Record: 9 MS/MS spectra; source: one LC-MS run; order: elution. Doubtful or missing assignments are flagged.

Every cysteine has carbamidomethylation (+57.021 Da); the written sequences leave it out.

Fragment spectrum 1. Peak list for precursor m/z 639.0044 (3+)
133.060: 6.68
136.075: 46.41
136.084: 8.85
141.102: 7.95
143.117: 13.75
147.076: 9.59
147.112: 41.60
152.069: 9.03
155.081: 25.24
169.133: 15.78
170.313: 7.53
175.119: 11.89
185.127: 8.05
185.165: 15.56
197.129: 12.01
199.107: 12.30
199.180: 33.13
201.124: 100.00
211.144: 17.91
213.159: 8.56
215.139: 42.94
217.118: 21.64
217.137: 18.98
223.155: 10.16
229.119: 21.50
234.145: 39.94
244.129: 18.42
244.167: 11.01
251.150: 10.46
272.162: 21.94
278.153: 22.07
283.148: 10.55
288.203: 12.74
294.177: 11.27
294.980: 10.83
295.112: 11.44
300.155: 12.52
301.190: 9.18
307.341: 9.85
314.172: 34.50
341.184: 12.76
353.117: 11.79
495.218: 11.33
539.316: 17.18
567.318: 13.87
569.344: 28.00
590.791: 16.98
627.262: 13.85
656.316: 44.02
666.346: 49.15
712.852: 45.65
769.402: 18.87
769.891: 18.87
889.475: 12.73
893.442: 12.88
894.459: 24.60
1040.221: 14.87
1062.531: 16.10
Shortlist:
1. LSDRVEQNTHMLLVMK as its M+1 isotope	tentative, 55%
What each peak is:
mz,ion
147.112,y1
278.153,y2
201.124,b2
590.791,b10++
656.316,b11++
712.852,b12++
769.402,b13++

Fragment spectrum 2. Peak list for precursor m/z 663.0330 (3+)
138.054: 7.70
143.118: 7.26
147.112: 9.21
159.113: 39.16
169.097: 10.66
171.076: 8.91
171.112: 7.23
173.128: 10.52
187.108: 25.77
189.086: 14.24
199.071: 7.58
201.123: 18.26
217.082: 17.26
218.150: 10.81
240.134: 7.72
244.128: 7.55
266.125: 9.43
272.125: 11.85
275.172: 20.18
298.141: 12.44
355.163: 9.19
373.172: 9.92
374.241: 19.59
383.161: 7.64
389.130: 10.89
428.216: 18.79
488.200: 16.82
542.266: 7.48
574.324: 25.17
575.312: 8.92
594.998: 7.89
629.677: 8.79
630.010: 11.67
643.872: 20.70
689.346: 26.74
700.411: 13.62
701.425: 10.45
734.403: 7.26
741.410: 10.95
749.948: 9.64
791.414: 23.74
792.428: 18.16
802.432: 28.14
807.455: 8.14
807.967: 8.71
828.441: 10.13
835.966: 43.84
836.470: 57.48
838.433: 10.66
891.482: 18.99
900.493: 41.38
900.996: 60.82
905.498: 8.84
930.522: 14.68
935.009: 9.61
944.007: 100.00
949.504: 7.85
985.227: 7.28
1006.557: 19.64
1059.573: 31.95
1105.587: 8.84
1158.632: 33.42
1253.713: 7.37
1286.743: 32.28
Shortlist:
1. VSEGDVIKVEKLDAEVGAK as its M+1 isotope	confident, 99%
PTMs: none
Theoretical neutral mass: 1985.0681 Da
Explained intensity: 77%
Residues the ladder does not order: A14-E15
What each peak is:
mz,ion
147.112,y1
218.150,y2
275.172,y3
374.241,y4
574.324,y6
689.346,y7
802.432,y8
930.522,y9
1059.573,y10
1158.632,y11
1286.743,y12
643.872,y12++
700.411,y13++
749.948,y14++
807.455,y15++
835.966,y16++
900.493,y17++
944.007,y18++
629.677,y18+++
187.108,b2
373.172,b4
488.200,b5
828.441,b8
201.123,y2-NH3
891.482,y17-H2O++
935.009,y18-H2O++
169.097,b2-H2O
298.141,b3-H2O
355.163,b4-H2O
159.113,a2
189.086,internal SE-CO
199.071,internal SE-H2O
217.082,internal SE
272.125,internal GDV
389.130,internal SEGD
630.010,y18+++ iso1
836.470,y16++ iso1
900.996,y17++ iso1

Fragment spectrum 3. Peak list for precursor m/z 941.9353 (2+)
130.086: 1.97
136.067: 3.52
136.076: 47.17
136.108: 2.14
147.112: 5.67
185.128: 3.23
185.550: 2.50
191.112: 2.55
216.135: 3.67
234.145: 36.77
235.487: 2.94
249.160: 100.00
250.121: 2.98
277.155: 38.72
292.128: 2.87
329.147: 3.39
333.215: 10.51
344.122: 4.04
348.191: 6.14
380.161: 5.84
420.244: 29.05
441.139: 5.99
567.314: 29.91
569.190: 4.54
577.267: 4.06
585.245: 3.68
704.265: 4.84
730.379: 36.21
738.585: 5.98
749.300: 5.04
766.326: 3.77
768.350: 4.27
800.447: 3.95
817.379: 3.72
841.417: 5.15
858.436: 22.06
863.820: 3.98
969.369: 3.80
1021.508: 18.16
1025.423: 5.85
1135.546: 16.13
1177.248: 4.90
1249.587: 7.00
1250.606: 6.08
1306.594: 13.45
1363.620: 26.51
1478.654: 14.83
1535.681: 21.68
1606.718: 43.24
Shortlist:
1. YIAGN[+0.9840]GGNNYQYFSVSK	confident, 99%
PTMs: deamidation on N5
Theoretical neutral mass: 1881.8533 Da
Explained intensity: 87%
Residues the ladder does not order: Y1-I2
What each peak is:
mz,ion
147.112,y1
234.145,y2
333.215,y3
420.244,y4
567.314,y5
730.379,y6
858.436,y7
1021.508,y8
1135.546,y9
1249.587,y10
1306.594,y11
1363.620,y12
1478.654,y13
1535.681,y14
768.350,y14++
1606.718,y15
277.155,b2
348.191,b3
577.267,b6
1025.423,b10
130.086,y1-NH3
216.135,y2-H2O
841.417,y7-NH3
249.160,a2
185.128,internal IA
292.128,internal YQ
344.122,internal N[+0.9840]GGN
136.076,imm. Y

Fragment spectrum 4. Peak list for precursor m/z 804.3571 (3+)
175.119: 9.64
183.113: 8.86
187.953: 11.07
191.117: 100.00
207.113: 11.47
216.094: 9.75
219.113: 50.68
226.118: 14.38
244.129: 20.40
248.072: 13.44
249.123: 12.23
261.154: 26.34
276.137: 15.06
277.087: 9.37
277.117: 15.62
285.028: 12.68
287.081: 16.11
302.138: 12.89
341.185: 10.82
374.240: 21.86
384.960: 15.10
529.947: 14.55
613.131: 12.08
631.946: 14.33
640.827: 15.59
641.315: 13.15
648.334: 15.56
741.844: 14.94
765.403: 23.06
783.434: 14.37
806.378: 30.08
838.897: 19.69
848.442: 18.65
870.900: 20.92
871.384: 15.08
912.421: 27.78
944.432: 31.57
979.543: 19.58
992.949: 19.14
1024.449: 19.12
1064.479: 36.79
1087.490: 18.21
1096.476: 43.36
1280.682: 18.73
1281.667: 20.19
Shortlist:
1. AFGSCFESEDQRAGM[+15.9949]EAFLNK as its M+1 isotope	fairly confident, 90%
PTMs: oxidation on M15
Theoretical neutral mass: 2409.0365 Da
Explained intensity: 55%
Residues the ladder does not order: A1-F2, S8-D10, Q11-F18, N20-K21
What each peak is:
mz,ion
261.154,y2
374.240,y3
640.827,y11++
806.378,y14++
870.900,y15++
944.432,y16++
1024.449,y17++
1096.476,y19++
219.113,b2
276.137,b3
244.129,y2-NH3
838.897,y15-CH4SO++
1064.479,y19-CH4SO++
191.117,a2
248.072,internal SC
249.123,internal FE-CO
277.087,internal M[+15.9949]E
277.117,internal FE

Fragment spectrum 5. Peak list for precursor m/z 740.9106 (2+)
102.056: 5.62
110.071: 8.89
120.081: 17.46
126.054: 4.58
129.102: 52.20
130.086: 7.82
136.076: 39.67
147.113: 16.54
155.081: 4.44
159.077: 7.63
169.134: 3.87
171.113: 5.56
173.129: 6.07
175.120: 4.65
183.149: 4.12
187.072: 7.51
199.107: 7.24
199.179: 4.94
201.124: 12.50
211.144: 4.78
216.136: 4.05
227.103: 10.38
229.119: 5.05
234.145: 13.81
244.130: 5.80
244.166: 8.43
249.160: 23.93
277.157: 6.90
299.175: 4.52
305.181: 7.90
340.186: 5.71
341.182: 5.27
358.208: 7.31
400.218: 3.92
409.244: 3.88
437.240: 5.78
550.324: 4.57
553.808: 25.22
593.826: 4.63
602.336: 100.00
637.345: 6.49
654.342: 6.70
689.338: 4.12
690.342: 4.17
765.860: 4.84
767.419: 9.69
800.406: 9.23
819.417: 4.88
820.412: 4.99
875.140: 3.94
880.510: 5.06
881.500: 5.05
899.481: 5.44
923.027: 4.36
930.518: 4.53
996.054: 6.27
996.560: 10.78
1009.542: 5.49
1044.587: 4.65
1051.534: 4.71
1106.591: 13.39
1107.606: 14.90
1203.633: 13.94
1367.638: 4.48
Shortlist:
1. YLPPELLSYVASK as its M+1 isotope	confident, 99%
PTMs: none
Theoretical neutral mass: 1478.8021 Da
Explained intensity: 66%
Residues the ladder does not order: Y1-L2, S8-V10
What each peak is:
mz,ion
147.113,y1
234.145,y2
305.181,y3
654.342,y6
767.419,y7
880.510,y8
1009.542,y9
1106.591,y10
553.808,y10++
602.336,y11++
277.157,b2
129.102,y1-H2O
130.086,y1-NH3
216.136,y2-H2O
593.826,y11-NH3++
249.160,a2
159.077,internal AS
171.113,internal VA
173.129,internal LS-CO
183.149,internal LP-CO
199.107,internal PE-CO
201.124,internal LS
211.144,internal LP
227.103,internal PE
340.186,internal PEL
437.240,internal LPPE
550.324,internal PPELL
102.056,imm. E
136.076,imm. Y

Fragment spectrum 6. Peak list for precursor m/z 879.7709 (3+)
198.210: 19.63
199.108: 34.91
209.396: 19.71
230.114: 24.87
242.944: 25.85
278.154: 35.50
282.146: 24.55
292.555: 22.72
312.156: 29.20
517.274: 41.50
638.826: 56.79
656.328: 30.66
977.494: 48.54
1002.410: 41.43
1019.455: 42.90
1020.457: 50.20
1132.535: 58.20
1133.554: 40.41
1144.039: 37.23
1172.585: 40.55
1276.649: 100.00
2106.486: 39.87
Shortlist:
1. IYGENMPDVLVEPTTTEEVAAVMK as its M+1 isotope	tentative, 60%
What each peak is:
mz,ion
278.154,y2
977.494,y9
1276.649,y12
638.826,y12++
1019.455,b9
1132.535,b10
199.108,internal PT
312.156,internal PDV
1020.457,b9 iso1

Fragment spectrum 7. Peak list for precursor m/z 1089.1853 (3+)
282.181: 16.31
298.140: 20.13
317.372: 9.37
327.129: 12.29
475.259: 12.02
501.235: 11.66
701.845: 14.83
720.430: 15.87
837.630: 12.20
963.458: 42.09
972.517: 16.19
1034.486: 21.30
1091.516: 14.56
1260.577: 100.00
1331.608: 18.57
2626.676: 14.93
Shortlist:
1. AVAQEFLNVGCNVVVSDMAPEAPEFDTAAGR as its M+1 isotope	tentative, 60%
What each peak is:
mz,ion
475.259,y5
963.458,y9
1034.486,y10
1260.577,y12
1331.608,y13
972.517,b9
298.140,internal APE

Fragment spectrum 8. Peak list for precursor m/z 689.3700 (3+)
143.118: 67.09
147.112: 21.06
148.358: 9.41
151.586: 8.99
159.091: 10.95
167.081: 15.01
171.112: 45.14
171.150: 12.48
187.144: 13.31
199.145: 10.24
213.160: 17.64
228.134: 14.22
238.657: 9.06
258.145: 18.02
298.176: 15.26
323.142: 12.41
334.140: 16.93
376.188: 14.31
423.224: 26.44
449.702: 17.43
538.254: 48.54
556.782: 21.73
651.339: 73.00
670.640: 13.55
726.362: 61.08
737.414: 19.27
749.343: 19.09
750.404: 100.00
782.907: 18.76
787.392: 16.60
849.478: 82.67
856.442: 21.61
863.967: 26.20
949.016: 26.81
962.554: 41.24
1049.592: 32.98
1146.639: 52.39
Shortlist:
1. AVFGETISNPSLVVLDFEK as its M+1 isotope	confident, 98%
PTMs: none
Theoretical neutral mass: 2064.0779 Da
Explained intensity: 68%
Residues the ladder does not order: A1-V2, F3-N9, F17-E18
What each peak is:
mz,ion
147.112,y1
423.224,y3
538.254,y4
651.339,y5
750.404,y6
849.478,y7
962.554,y8
1049.592,y9
1146.639,y10
171.112,b2
258.145,y2-H2O
787.392,b8-H2O
143.118,a2
171.150,internal VV-CO
199.145,internal VV
213.160,internal LV
298.176,internal PSL
334.140,internal FGE
376.188,internal LDF

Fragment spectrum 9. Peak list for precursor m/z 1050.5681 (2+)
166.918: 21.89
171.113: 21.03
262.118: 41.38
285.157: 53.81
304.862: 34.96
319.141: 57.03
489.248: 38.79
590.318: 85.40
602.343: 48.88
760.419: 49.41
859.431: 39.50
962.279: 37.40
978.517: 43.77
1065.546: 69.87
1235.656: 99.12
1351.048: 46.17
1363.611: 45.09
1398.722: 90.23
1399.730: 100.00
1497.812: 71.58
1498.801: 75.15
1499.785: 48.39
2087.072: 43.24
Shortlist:
1. AVNFGIVYGLSAFGLSQDLK as its M+1 isotope	confident, 99%
PTMs: none
Theoretical neutral mass: 2098.1099 Da
Explained intensity: 65%
Residues the ladder does not order: A1-V2, F4-G5, G9-L10, A12-F13, G14-L15, S16-K20
What each peak is:
mz,ion
590.318,y5
760.419,y7
978.517,y9
1065.546,y10
1235.656,y12
1398.722,y13
1497.812,y14
171.113,b2
285.157,b3
489.248,b5
262.118,internal NF
319.141,internal NFG
1399.730,y13 iso1

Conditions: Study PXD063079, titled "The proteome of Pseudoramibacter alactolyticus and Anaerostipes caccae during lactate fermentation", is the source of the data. The study covers Anaerostipes caccae and Pseudoramibacter alactolyticus. Recorded for this sample: material: cells; time: mid-exponential phase. Digestion protease: trypsin. Tandem mass spectra were obtained on Q Exactive by means of HCD fragmentation.